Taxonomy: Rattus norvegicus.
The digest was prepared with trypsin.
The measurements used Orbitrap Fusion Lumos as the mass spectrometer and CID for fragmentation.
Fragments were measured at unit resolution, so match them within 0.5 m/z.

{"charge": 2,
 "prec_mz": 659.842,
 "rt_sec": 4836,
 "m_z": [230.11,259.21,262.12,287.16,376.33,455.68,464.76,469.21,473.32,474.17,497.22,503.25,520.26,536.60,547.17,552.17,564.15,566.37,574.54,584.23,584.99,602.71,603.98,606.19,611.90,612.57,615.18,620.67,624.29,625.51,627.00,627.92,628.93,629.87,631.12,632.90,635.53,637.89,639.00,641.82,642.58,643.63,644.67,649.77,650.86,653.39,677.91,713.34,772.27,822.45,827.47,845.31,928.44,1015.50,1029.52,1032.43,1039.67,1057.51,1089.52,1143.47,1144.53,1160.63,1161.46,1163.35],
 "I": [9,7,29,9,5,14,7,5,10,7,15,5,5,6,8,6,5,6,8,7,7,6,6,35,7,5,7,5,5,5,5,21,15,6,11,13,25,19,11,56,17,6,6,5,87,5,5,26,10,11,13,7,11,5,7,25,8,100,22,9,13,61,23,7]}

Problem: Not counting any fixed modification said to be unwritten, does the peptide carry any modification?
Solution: Yes. Mods: a TMT 6/10/11-plex tag on the N-terminus.

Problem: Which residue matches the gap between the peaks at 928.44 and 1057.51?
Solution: A difference of 129.07 is observed; it matches glutamate (E), residue mass 129.04.

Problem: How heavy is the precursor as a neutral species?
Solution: 1317.669 Da, which is the difference m/z − 1.00728 multiplied by 2.

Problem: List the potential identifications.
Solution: (tmt)-GPLSENTESR - high, 99%

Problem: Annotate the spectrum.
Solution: 262.12 (y2) | 606.19 (y5) | 822.45 (y7) | 1032.43 (y9) | 287.16 (b1) | 497.22 (b3) | 584.23 (b4) | 713.34 (b5) | 827.47 (b6) | 928.44 (b7) | 1057.51 (b8) | 1144.53 (b9) | 1015.50 (y9-17) | 566.37 (b4-18) | 259.21 (a1) | 469.21 (a3) | 1029.52 (a8) | 650.86 (parent-18^2)

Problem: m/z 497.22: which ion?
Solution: m/z 497.22 is b3: the first 3 residues (GPL), charge 1+.

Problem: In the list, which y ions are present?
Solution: y2, y5, y7 and y9.